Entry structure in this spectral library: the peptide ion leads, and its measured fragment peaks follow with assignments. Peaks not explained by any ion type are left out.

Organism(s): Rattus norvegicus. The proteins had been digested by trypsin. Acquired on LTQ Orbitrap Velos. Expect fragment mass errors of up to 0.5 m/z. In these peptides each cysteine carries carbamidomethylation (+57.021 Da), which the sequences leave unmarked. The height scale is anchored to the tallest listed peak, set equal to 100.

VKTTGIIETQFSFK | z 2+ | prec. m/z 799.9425
(582.3, 12) "b6-H2O+"
(600.3, 37) "b6+"
(713.4, 28) "b7+"
(714.5, 16) "b7+ iso1"
(750.6, 25) "y13++"
(757.5, 41) "y6+"
(758.4, 16) "y6+ iso1"
(790.7, 37) "prec-H2O++"
(868.3, 12) "y7-H2O+"
(886.4, 46) "y7+"
(887.4, 27) "y7+ iso1"
(999.5, 100) "y8+"
(1000.5, 52) "y8+ iso1"
(1112.7, 18) "y9+"
(1113.6, 16) "y9+ iso1"
(1169.5, 32) "y10+"
(1170.5, 25) "y10+ iso1"
(1270.5, 51) "y11+"
(1271.5, 38) "y11+ iso1"
(1371.5, 73) "y12+"
(1372.4, 54) "y12+ iso1"
P(correct): 99%

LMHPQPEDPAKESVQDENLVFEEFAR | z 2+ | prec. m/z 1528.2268
(607.3, 8) "b5+"
(608.2, 4) "b5+ iso1"
(686.3, 11) "b6-H2O+"
(704.4, 8) "b6+"
(798.4, 7) "y6+"
(833.4, 10) "b7+"
(897.4, 6) "y7+"
(948.4, 100) "b8+"
(949.5, 8) "b8+ iso1"
(1054.5, 15) "y18++"
(1124.6, 14) "y9+"
(1225.2, 7) "y21++"
(1227.6, 5) "b11-NH3+"
(1253.7, 63) "y10+"
(1254.7, 7) "y10+ iso1"
(1337.6, 39) "y23++"
(1373.6, 9) "b12+"
(1405.9, 19) "b24++ or y24++"
(1496.4, 20) "y12+"
(1595.6, 6) "y13+"
(1682.5, 43) "y14+"
(1683.4, 19) "y14+ iso1"
(1793.6, 12) "y15-H2O+"
(1931.6, 19) "b17+"
P(correct): 99%

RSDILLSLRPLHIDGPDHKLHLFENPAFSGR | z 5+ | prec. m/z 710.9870
(466.2, 25) "y4+"
(537.3, 14) "y5+"
(538.4, 5) "y5+ iso1"
(585.2, 5) "b5+"
(632.8, 30) "b11++"
(634.2, 100) "y6+"
(641.6, 58) "y17+++"
(701.4, 24) "b12++"
(748.3, 22) "y7+"
(749.4, 6) "y7+ iso1"
(758.1, 9) "b13++"
(815.7, 100) "b14++"
(877.4, 17) "y8+"
(878.5, 10) "y8+ iso1"
(933.1, 8) "y16++"
(950.3, 13) "b17++"
(961.8, 42) "y17++"
(1019.3, 24) "y18++"
(1024.5, 18) "y9+"
(1025.5, 8) "y9+ iso1"
P(correct): 99%

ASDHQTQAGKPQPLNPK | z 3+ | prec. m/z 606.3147
(226.1, 10) "y2-H2O+"
(244.1, 10) "y2+"
(358.2, 5) "y3+"
(383.2, 5) "a4+"
(397.3, 24) "y7++"
(411.1, 7) "b4+"
(490.0, 7) "y9++"
(512.9, 8) "b10++"
(515.3, 19) "y14+++"
(525.4, 9) "y10++ or b15+++"
(539.2, 11) "b5+"
(550.3, 4) "y5-H2O+"
(553.9, 16) "y15+++"
(568.4, 34) "y5+"
(569.4, 11) "y5+ iso1"
(640.1, 30) "y12++"
(704.1, 18) "y13++"
(750.3, 6) "b7-H2O+"
(768.3, 13) "b7+"
(772.6, 6) "y14++"
(778.6, 12) "b15-H2O++"
(787.6, 25) "b15++"
(793.4, 100) "y7+"
(794.4, 42) "y7+ iso1"
(839.5, 18) "b8+"
(840.4, 8) "b8+ iso1"
(878.3, 10) "b9-H2O+"
(879.4, 5) "b9-H2O+ iso1"
(896.3, 31) "b9+"
(897.3, 18) "b9+ iso1"
(1024.6, 16) "b10+"
(1025.4, 5) "b10+ iso1"
P(correct): 99%